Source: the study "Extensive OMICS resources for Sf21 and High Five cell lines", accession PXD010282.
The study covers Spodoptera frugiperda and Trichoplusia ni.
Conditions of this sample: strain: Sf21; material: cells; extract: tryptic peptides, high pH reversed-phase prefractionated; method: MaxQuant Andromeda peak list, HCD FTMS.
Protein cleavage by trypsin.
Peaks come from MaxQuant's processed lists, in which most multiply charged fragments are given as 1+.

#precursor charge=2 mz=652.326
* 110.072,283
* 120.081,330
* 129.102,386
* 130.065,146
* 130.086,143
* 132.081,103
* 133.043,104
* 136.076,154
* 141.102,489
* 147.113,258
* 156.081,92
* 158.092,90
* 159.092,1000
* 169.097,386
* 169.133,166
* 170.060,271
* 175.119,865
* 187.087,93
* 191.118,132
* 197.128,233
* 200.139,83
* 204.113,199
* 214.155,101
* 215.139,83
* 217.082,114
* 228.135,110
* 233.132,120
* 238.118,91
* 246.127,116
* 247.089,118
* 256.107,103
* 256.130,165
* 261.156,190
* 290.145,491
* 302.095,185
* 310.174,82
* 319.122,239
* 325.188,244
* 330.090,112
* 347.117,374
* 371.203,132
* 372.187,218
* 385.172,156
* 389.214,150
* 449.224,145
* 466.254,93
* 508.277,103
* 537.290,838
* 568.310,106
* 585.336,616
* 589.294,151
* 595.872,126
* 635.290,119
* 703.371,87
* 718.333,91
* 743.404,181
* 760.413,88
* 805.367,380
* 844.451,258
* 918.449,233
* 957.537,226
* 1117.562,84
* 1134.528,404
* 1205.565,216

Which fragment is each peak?
m/z 147.113: y1 +K
m/z 261.156: y2 +N
m/z 389.214: y3 +Q
m/z 585.336: y5 +PV
m/z 743.404: y7 +GT
m/z 844.451: y8 +T
m/z 957.537: y9 +L
m/z 1117.562: y10 +C[+57.0215]
m/z 347.117: b2 +WC[+57.0215]
m/z 129.102: y1-H2O
m/z 130.086: y1-NH3
m/z 371.203: y3-H2O
m/z 372.187: y3-NH3
m/z 568.310: y5-NH3
m/z 319.122: a2
m/z 238.118: int(GTP-H2O)
m/z 256.130: int(GTP)
m/z 325.188: int(PVQ)
m/z 133.043: immonium C(cam)
m/z 159.092: immonium W

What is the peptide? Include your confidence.
WC[+57.0215]LTGTPVQNK, 99%

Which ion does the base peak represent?
The ion observed at m/z 159.092 is immonium W. It represents the immonium ion of tryptophan.

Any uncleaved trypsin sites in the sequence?
Missed cleavages: none.

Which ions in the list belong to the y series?
y1, y2, y3, y5, y7, y8, y9 and y10.